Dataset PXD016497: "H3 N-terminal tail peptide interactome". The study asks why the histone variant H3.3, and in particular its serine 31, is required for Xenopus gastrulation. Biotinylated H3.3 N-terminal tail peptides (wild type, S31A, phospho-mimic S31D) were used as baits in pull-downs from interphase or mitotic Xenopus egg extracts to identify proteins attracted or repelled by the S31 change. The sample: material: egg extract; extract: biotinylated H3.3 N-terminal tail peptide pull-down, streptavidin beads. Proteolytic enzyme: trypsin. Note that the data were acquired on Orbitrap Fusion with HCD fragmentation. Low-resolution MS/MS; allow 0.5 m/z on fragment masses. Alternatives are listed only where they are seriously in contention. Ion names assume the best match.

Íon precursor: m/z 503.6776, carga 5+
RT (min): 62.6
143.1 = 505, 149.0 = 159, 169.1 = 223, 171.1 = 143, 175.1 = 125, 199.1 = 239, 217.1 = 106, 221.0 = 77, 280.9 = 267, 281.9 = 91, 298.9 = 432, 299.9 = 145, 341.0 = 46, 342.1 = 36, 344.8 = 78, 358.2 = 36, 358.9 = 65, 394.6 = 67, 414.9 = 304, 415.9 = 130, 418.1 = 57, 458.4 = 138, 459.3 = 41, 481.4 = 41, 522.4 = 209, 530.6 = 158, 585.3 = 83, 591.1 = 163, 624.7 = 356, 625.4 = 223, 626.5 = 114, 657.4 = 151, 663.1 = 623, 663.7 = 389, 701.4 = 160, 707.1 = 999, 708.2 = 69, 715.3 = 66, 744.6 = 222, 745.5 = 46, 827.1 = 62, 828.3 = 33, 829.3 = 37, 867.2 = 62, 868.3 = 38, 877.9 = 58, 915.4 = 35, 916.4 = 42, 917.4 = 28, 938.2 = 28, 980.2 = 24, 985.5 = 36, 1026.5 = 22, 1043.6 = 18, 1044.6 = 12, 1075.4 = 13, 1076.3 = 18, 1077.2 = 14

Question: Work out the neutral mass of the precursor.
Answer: Applying (m/z − 1.00728) × 5 yields 2513.352 Da.

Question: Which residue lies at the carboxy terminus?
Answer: Arginine, symbol R.

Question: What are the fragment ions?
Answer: a2 143.1 | b2 171.1 | y1 175.1 | b4^2 199.1 | y6^2 358.2 | y7^2 414.9 | y11^3 418.1 | y8^2 458.4 | y9^2 522.4 | y5-17 or y15-18^3 585.3 | y10^2 or y15^3 591.1 | y16^3 624.7 | b6-18 625.4 | y17^3 663.1 | y18^3 707.1 | y6 715.3 | y19^3 or b7 744.6 | y8 915.4 | y9-17 1026.5 | y9 1043.6 | y9+i 1044.6

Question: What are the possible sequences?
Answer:
1. GLLLMDTTFRDAHQSLLATRVR - 0.99

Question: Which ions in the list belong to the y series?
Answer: y1, y6, y7, y8, y9, y11, y16, y17 and y18.

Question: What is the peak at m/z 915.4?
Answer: That's y8 at m/z 915.4, in other words the last 8 residues (SLLATRVR), charge 1+.

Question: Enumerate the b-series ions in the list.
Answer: b2 and b4.

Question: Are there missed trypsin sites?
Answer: Missed cleavage count: 2; located after R10 and R20.